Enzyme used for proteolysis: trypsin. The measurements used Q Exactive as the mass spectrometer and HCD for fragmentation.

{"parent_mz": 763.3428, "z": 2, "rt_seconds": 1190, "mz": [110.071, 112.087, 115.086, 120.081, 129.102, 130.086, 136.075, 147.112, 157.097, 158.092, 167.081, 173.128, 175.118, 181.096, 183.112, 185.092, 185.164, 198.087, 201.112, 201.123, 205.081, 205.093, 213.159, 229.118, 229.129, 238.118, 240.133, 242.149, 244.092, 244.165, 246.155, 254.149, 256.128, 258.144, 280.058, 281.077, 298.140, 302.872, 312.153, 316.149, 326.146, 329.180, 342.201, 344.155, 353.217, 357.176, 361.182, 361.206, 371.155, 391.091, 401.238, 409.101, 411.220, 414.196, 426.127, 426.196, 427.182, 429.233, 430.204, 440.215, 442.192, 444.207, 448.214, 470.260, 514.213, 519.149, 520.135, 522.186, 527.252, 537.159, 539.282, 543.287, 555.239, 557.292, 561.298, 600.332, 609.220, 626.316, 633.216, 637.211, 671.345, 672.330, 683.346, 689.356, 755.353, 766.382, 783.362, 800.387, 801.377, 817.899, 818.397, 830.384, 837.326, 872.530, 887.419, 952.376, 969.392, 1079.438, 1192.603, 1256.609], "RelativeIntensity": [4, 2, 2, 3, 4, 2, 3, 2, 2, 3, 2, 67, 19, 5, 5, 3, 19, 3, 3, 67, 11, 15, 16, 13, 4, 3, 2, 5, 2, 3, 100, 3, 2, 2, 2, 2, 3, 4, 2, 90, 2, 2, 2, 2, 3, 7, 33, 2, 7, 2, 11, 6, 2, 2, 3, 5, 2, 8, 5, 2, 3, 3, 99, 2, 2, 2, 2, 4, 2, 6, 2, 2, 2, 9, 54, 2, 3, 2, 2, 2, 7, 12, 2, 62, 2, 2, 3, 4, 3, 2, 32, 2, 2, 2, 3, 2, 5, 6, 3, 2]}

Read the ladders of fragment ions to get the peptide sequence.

A precursor at m/z 763.3428 with charge 2+ means a neutral mass of 1524.671 Da.

The y ladder begins at 19.018 (water plus a proton) and is read from the C-terminus:
y1 175.118: +156.100 = R
y2 246.155: +71.037 = A
y3 361.182: +115.027 = D
y4 448.214: +87.032 = S
y5 561.298: +113.084 = L/I
y6 689.356: +128.058 = Q
y7 818.397: +129.041 = E
y8 969.392: +150.995 = C(+47.98)
Beyond the last y ion, up to the whole peptide (MH+): 556.29 = an open gap

Here is the b series, read from the N-terminus and starting from a proton (1.007):
b2 201.123: +200.116 = possibly L/I + S, or T + V
b3 316.149: +115.026 = D
b4 429.233: +113.084 = L/I
b5 557.292: +128.059 = Q
b 837.326: +280.034 = an open gap

These singly charged ions give only part of the sequence: (200.116 Da)DLQC[Trioxidation]EQLSDAR. Mass does not tell L from I, so L stands for either.

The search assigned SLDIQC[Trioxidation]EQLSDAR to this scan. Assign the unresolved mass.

200.116 Da is SL, whose residues add up to 200.116.
Calculated mass 1524.673 Da; observed 1524.671 Da.

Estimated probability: 90%
Assigned peaks: 175.118 is y1, 246.155 is y2, 361.182 is y3, 448.214 is y4, 561.298 is y5, 689.356 is y6, 818.397 is y7, 969.392 is y8, 201.123 is b2, 316.149 is b3, 429.233 is b4, 557.292 is b5, 837.326 is b7, 158.092 is y1-17, 229.129 is y2-17, 344.155 is y3-17, 430.204 is y4-18, 543.287 is y5-18, 671.345 is y6-18, 672.330 is y6-17, 800.387 is y7-18, 801.377 is y7-17, 1079.438 is y9-18, 183.112 is b2-18, 298.140 is b3-18, 411.220 is b4-18, 539.282 is b5-18, 173.128 is a2, 401.238 is a4, 229.118 is int(LD), 242.149 is int(IQ), 280.058 is int(QC[Trioxidation]), 329.180 is int(QLS), 342.201 is int(LDI), 357.176 is int(DIQ), 391.091 is int(QC[Trioxidation]E-18), 409.101 is int(QC[Trioxidation]E), 444.207 is int(QLSD), 470.260 is int(LDIQ), 522.186 is int(IQC[Trioxidation]E), 537.159 is int(QC[Trioxidation]EQ), 112.087 is imm R-17